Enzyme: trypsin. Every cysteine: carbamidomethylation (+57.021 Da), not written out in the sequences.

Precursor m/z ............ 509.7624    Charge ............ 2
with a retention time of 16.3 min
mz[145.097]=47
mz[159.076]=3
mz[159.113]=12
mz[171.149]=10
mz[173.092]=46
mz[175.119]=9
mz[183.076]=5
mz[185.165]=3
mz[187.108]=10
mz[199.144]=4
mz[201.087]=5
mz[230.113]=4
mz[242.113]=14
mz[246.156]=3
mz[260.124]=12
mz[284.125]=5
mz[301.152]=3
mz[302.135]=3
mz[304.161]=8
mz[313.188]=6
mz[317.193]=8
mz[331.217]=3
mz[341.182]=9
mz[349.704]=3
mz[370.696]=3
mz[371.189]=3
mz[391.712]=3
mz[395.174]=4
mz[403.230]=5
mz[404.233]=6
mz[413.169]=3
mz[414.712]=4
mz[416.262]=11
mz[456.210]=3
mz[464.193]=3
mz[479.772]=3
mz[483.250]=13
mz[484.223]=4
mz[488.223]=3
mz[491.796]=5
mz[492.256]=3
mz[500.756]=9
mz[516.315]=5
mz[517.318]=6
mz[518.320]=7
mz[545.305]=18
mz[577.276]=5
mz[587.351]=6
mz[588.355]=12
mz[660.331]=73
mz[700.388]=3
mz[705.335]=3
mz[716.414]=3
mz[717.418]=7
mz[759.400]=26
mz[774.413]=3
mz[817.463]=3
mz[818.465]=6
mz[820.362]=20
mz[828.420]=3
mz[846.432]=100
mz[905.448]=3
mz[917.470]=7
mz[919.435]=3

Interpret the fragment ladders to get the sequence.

At charge 2+, a precursor m/z of 509.7624 gives a neutral mass of 1017.510 Da.

We read the y series from the C-terminus, starting from water plus a proton (19.018):
y1 175.119: +156.101 = R
y2 246.156: +71.037 = A
y3 317.193: +71.037 = A
y4 416.262: +99.069 = V
y5 545.305: +129.043 = E
y6 660.331: +115.026 = D
y7 759.400: +99.069 = V
y8 846.432: +87.032 = S
y9 917.470: +71.038 = A
From: last y ion; to: whole peptide (MH+); difference: 101.05 = T

From the N-terminus, the b series, with one proton (1.007) as its origin:
b2 173.092: +172.085 = a gap that could be A + T
b3 260.124: +87.032 = S

The peptide assignment is TASVDEVAAR, for which the calculated mass is 1017.509 Da.

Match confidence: 99%
Ion assignments: 175.119 (y1); 246.156 (y2); 317.193 (y3); 416.262 (y4); 545.305 (y5); 660.331 (y6); 759.400 (y7); 846.432 (y8); 917.470 (y9); 173.092 (b2); 260.124 (b3); 828.420 (y8-H2O); 414.712 (y8-H2O++); 242.113 (b3-H2O); 341.182 (b4-H2O); 456.210 (b5-H2O); 145.097 (a2); 500.756 (precursor-H2O++); 159.076 (internal AS); 159.113 (internal SV-CO); 187.108 (internal SV)
Looks chimeric with: EATQAIVER, charge 2, m/z 508.77; its peaks: 201.087 (b2); 302.135 (b3); 304.161 (y2); 403.230 (y3); 516.315 (y4); 587.351 (y5)